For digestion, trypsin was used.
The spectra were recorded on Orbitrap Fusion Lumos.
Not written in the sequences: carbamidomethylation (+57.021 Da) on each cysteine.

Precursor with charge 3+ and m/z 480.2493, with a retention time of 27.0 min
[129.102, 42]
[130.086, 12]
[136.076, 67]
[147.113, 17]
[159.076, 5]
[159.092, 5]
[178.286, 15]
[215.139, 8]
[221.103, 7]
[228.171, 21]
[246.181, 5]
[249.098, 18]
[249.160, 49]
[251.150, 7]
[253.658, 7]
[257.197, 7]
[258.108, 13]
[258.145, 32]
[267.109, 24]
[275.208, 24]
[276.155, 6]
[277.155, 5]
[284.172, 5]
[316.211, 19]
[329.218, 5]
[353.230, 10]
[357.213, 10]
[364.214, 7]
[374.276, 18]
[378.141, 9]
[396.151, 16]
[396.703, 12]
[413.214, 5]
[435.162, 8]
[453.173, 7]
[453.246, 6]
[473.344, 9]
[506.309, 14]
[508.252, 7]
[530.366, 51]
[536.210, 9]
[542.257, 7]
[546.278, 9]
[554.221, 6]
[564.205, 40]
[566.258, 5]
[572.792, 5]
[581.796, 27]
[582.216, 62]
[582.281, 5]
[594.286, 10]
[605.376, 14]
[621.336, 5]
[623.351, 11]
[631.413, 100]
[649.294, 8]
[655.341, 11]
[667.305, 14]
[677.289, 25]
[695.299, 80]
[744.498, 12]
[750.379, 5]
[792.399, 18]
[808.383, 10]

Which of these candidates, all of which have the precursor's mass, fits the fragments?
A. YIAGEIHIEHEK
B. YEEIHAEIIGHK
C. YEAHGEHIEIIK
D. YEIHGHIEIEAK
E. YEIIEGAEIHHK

Answer: A

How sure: 99%
Peak labels: 129.102 y1-H2O+, 130.086 y1-NH3+, 136.076 Imm-Y, 147.113 y1+, 249.160 a2+, 258.108 int. AGE, 258.145 y2-H2O+, 276.155 y2+, 277.155 b2+, 378.141 int. EHE-H2O, 396.151 int. EHE, 396.703 y6++, 413.214 y3+, 453.246 y7++, 542.257 y4+, 546.278 y9++, 572.792 y10-H2O++, 581.796 y10++, 655.341 y5+, 792.399 y6+